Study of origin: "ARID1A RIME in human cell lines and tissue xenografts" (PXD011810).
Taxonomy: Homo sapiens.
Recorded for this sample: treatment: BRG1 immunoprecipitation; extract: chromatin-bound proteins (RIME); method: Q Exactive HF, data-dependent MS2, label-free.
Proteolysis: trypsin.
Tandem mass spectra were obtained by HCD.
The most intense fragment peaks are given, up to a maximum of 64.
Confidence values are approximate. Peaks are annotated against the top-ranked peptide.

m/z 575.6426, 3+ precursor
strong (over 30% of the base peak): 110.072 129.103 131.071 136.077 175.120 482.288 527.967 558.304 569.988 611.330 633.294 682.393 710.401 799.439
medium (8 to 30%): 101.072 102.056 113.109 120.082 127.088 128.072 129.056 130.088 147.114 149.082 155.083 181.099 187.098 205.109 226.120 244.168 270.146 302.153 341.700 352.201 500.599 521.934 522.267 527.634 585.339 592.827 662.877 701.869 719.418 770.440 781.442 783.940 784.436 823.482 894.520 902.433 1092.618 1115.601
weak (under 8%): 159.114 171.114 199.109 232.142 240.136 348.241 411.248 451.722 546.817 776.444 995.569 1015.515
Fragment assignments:
y1	175.120
y3	411.248
y4	482.288
y5	611.330
y6	710.401
y7	823.482
y8	894.520
y9	995.569
y10	1092.618
y10 2+	546.817
b5	633.294
b8	902.433
b8 2+	451.722
b9	1015.515
int(PTA)	270.146
imm E	102.056
imm H	110.072
Match: M[Oxidation]KEEVPTALVEAHVR
Confidence: confident
PTMs: oxidation on M1; Monoisotopic mass: 1723.8927 Da; Precursor error: +7.7 ppm; Matched intensity: 30%; Bonds covered: 9 of 14; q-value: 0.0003; Neutral mass: 1723.906 Da